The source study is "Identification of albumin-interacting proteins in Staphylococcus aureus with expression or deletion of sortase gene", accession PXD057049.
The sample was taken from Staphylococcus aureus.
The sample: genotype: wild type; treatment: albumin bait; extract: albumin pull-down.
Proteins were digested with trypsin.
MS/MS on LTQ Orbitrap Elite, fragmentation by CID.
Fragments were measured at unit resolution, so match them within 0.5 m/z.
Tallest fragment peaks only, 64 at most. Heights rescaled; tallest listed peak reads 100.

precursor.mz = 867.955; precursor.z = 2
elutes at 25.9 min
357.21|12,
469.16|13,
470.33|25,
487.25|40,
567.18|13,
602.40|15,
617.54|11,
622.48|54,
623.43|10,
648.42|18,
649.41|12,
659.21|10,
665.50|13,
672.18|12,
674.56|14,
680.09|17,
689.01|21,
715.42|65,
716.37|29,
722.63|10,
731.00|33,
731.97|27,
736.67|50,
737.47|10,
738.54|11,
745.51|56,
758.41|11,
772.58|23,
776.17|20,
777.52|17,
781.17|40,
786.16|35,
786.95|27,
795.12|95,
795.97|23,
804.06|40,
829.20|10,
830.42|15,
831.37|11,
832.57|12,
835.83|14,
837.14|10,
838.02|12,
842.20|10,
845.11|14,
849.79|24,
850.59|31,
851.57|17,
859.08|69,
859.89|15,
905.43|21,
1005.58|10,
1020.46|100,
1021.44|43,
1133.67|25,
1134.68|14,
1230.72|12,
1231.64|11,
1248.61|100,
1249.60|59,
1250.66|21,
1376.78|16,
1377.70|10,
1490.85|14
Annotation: 487.25 y4, 602.40 y5 +D, 715.42 y6 +I, 830.42 y7 +D, 622.48 y10(2+) +RKE, 804.06 y13(2+) +FTD, 832.57 y14(2+) +G, 648.42 b6, 905.43 b8 +KE, 1020.46 b9 +D, 1133.67 b10 +I, 1248.61 b11 +D, 1376.78 b12 +Q, 689.01 b12(2+), 745.51 b13(2+) +L, 470.33 y4-NH3, 758.41 b7-H2O, 795.12 b14(2+) or y13-H2O(2+), 859.08 precursor-H2O(2+), 716.37 y6 isotope, 1021.44 b9 isotope, 1134.68 b10 isotope, 1249.60 b11 isotope, 1377.70 b12 isotope
Shortlist: {"AGFTDRKEDIDQLVK": "99%"}
Elemental formula: C75H123N21O26; Bonds covered: 10 of 14; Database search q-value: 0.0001; Residues whose order the peaks leave open: F3-D5, K7-E8, V14-K15